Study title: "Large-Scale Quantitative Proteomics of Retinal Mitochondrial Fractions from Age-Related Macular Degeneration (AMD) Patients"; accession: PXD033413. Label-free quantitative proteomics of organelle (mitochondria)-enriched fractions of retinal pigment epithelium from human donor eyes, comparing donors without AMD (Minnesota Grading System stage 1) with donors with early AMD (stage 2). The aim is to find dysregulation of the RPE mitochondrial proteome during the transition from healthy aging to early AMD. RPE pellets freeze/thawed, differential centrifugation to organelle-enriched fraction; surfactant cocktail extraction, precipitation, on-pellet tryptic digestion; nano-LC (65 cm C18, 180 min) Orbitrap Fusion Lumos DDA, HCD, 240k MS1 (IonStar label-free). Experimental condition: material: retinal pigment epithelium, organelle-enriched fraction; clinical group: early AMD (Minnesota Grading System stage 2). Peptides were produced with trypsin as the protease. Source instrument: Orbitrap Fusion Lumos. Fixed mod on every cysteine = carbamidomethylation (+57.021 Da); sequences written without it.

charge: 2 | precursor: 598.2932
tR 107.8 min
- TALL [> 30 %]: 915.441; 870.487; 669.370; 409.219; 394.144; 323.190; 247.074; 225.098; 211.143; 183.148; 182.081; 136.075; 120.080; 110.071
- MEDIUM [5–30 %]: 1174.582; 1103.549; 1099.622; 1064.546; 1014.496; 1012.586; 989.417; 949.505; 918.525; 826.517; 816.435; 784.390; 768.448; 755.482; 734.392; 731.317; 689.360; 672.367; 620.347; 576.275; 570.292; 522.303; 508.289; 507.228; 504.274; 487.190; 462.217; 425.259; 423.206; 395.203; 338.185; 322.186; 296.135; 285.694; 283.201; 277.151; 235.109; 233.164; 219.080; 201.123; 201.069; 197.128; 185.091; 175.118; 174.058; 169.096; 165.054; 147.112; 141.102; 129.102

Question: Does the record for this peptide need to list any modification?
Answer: Nope.

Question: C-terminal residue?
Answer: Tyrosine, symbol Y.

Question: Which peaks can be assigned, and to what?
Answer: 110.07 imm. H, 120.08 imm. F, 136.08 imm. Y, 182.08 y(1), 219.08 a(2), 247.07 b(2), 296.14 int(SHA), 394.14 b(3), 395.20 int(SHAV), 409.22 int(LSHA), 507.23 b(4), 576.28 y(5), 689.36 y(6), 915.44 b(8), 949.51 y(8), 1014.50 b(9), 1064.55 y(9)

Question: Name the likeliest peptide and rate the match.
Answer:
#1 MDFILSHAVY (99%)

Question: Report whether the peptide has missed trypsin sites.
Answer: It has none.

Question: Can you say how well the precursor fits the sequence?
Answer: Theoretical m/z 598.2944; mass error -2.1 ppm.

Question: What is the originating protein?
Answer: UDP-glucose:glycoprotein glucosyltransferase 1 (UGGT1, Q9NYU2), residues 870 to 879.